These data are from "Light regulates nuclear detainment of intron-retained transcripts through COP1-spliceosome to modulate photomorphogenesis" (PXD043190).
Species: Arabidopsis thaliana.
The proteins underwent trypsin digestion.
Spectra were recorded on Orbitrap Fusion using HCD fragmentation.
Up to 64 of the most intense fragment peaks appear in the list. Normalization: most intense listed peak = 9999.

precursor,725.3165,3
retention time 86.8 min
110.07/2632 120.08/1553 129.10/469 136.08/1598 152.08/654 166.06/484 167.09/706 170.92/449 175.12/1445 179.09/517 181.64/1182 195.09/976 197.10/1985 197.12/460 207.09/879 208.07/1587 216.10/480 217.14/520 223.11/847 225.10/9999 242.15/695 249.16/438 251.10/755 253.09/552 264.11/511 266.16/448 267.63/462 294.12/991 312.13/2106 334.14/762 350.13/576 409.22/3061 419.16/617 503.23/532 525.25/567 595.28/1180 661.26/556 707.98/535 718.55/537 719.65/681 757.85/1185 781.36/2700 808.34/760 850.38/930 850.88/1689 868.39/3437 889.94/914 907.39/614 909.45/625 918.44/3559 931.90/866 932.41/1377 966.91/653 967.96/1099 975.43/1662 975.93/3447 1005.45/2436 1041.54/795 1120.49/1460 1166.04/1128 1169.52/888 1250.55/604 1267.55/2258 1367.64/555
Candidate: SHSYGEFVFDHSWADAYR
Conf.: 99%
PTMs: none
Calculated monoisotopic mass: 2172.9290 Da
Cleavages seen: 13 of 17
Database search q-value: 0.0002
Order not shown by the fragments: S1-H2, G5-E6, A14-D15, A16-Y17
Ion assignments: 110.07 immonium H, 120.08 immonium F, 136.08 immonium Y, 175.12 y1, 197.10 a2, 207.09 b2-H2O, 223.11 int. SY-CO, 225.10 b2, 251.10 int. SY, 253.09 int. DH, 294.12 b3-H2O, 312.13 b3, 334.14 int. GEF, 350.13 int. YGE, 409.22 y3, 503.23 y8^2+, 595.28 y5, 661.26 b6, 719.65 precursor-NH3^3+, 781.36 y6, 808.34 b7, 850.38 y14^2+, 850.88 y14^2+ 13C, 868.39 y7, 907.39 b8, 931.90 y15^2+, 966.91 y16-NH3^2+, 975.43 y16^2+, 975.93 y16^2+ 13C, 1005.45 y8, 1120.49 y9, 1267.55 y10